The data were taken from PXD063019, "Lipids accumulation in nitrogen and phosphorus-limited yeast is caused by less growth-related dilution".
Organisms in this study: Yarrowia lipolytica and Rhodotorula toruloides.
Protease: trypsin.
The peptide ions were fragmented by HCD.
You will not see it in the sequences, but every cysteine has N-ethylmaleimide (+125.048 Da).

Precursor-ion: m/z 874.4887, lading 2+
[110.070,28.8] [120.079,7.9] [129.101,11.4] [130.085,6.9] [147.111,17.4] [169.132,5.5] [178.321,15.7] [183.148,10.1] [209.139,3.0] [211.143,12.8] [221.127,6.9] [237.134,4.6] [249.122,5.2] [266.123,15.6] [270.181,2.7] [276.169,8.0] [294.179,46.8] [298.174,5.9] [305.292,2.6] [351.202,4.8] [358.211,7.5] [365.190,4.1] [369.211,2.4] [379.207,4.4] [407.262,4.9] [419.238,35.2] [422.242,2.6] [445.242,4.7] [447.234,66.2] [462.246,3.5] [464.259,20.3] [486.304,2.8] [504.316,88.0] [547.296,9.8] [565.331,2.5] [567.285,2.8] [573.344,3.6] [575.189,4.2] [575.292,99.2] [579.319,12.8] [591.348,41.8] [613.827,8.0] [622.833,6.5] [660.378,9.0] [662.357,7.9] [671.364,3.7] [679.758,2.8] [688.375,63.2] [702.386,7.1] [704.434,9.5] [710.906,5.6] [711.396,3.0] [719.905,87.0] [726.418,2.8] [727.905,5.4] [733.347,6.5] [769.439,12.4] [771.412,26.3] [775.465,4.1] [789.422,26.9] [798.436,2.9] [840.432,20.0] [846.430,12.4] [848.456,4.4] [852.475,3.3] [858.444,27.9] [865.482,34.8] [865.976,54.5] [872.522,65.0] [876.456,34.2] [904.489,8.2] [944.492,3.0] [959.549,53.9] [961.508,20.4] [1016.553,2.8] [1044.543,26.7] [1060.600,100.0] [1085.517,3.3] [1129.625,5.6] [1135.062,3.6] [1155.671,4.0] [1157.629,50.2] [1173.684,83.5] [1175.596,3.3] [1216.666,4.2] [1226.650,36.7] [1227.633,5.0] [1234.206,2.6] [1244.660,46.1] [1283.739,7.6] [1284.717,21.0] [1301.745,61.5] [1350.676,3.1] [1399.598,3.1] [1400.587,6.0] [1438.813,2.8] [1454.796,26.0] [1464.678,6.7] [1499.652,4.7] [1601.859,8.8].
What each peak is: 147.11 (y1 +K), 294.18 (y2 +F), 407.26 (y3 +L), 504.32 (y4 +P), 591.35 (y5 +S), 704.43 (y6 +L), 775.47 (y7 +A), 872.52 (y8 +P), 959.55 (y9 +S), 1060.60 (y10 +T), 1173.68 (y11 +L), 1301.75 (y12 +Q), 1438.81 (y13 +H), 719.91 (y13^2), 769.44 (y14^2 +V), 447.23 (b4), 575.29 (b5 +Q), 688.38 (b6 +L), 789.42 (b7 +T), 876.46 (b8 +S), 1044.54 (b10 +PA), 1157.63 (b11 +L), 579.32 (b11^2), 1244.66 (b12 +S), 622.83 (b12^2), 671.36 (b13^2 +P), 1454.80 (b14 +L), 727.91 (b14^2), 1601.86 (b15 +F), 129.10 (y1-H2O), 130.09 (y1-NH3), 276.17 (y2-H2O), 486.30 (y4-H2O), 573.34 (y5-H2O), 1155.67 (y11-H2O), 1283.74 (y12-H2O), 1284.72 (y12-NH3), 710.91 (y13-H2O^2), 711.40 (y13-NH3^2), 771.41 (b7-H2O), 858.44 (b8-H2O), 1226.65 (b12-H2O), 1227.63 (b12-NH3), 613.83 (b12-H2O^2), 662.36 (b13-H2O^2), 419.24 (a4), 547.30 (a5), 660.38 (a6), 848.46 (a8), 1016.55 (a10), 1129.63 (a11), 1216.67 (a12), 865.48 (prec-H2O^2), 865.98 (prec-NH3^2), 183.15 (int. PL-CO), 209.14 (int. VH-CO), 211.14 (int. PL), 237.13 (int. VH), 266.12 (int. HQ), 298.17 (int. LSP), 358.21 (int. PLF), 365.19 (int. VHQ), 369.21 (int. SPAL), 379.21 (int. HQL), 445.24 (int. SPLF), 464.26 (int. VVHQ), 110.07 (immonium H), 120.08 (immonium F)
Shortlist:
1) (-17.03)-QVVHQLTSPALSPLFK [confident, 99%]
PTMs: cyclisation to pyroglutamate on the N-terminus
Error: -2.3 ppm
Backbone bonds with an ion: 14 of 15
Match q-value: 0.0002
Measured neutral mass: 1746.963 Da
Order not fixed by the main ion series: Q1-V2